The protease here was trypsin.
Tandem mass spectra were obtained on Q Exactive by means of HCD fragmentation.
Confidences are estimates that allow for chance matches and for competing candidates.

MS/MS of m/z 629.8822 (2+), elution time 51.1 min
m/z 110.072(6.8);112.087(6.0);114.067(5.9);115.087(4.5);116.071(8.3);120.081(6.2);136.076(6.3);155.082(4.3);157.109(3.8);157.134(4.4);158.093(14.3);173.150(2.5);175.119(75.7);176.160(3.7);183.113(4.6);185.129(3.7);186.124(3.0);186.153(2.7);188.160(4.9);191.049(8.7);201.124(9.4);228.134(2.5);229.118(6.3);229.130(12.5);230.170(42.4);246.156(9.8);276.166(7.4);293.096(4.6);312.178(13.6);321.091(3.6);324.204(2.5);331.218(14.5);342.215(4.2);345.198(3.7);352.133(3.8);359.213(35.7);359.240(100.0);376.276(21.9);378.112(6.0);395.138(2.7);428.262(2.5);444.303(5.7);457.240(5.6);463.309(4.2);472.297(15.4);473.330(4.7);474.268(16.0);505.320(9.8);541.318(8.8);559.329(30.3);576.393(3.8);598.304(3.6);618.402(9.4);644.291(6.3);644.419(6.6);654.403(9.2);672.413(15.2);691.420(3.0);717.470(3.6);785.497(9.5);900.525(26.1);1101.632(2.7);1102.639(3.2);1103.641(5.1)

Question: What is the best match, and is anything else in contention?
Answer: [TMT6plex]-EISILN[Deamidated]IAR - very high

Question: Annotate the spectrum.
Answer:
112.087: imm(R-NH3)
157.109: y1-H2O
157.134: IA-CO internal
158.093: y1-NH3
175.119: y1
183.113: IS-H2O internal
185.129: IA internal
201.124: IS internal
229.118: LN[Deamidated] internal
229.130: y2-NH3
230.170: intact tag
246.156: y2
331.218: a1
342.215: y3-NH3
359.213: b1
359.240: y3
444.303: a2
457.240: y4-NH3
472.297: b2
474.268: y4
541.318: b3-H2O
559.329: b3
644.419: a4
654.403: b4-H2O
672.413: b4
785.497: b5
900.525: b6